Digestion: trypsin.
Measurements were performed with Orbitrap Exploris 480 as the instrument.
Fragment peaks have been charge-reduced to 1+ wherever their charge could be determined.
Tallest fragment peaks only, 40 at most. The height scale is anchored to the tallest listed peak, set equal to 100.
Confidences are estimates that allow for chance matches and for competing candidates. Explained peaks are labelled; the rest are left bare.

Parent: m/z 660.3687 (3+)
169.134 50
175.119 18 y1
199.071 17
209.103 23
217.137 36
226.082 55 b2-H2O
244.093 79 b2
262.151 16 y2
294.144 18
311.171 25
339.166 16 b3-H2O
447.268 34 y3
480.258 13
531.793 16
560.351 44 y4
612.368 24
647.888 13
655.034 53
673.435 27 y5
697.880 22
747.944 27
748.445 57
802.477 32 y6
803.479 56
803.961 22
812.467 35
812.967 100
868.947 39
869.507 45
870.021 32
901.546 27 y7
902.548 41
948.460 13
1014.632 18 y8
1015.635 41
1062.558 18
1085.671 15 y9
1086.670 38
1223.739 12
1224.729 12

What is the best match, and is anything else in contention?
1. ENIESLAHALVEIIK[Carbamidomethyl]SR (90%)

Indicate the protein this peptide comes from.
DNA repair protein RAD50 (RAD50, Q92878), residues 1240 to 1256.